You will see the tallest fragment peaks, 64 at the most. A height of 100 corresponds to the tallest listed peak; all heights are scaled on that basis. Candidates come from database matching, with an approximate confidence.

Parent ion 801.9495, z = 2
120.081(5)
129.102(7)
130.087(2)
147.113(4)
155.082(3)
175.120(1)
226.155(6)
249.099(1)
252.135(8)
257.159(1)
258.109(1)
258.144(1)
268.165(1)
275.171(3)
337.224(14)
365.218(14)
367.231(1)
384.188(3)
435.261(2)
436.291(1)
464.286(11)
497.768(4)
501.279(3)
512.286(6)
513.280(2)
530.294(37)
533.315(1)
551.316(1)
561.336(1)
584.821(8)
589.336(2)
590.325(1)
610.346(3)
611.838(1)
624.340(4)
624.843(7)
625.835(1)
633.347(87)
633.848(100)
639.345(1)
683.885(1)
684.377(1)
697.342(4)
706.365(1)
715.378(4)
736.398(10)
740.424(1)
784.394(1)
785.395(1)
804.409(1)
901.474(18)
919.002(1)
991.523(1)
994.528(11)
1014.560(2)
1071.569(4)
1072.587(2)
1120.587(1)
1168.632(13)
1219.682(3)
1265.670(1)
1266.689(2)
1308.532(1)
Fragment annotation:
129.102,y(1)-H2O
130.087,y(1)-NH3
147.113,y(1)
155.082,int(PG)
252.135,int(PPG)
257.159,y(2)-H2O
258.144,y(2)-NH3
268.165,int(PGI)
275.171,y(2)
365.218,int(LPPG)
367.231,int(PGIV)
384.188,int(QPGT)
435.261,b(4)
464.286,int(PPGIV)
512.286,y(5)-H2O
530.294,y(5)
551.316,int(PPGIVS)
584.821,y(12)++
589.336,b(6)
624.340,y(13)-H2O++
633.347,y(13)++
633.848,y(13)++ isotope
715.378,y(7)
784.394,y(8)-H2O
901.474,y(9)
1014.560,y(10)
1168.632,y(12)
Match: [Gln->pyro-Glu]-QLLPPGIVSGQPGTQK - very high, 99%
Formula: C72H119N19O22
Theoretical neutral mass: 1601.8777 Da
Mass error: +4.2 ppm
Explained intensity: 77%
Protein match: Interferon regulatory factor 9 (IRF9, Q00978)
Observed mass: 1601.884 Da

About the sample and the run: The sample was taken from Homo sapiens. Fragmentation = HCD.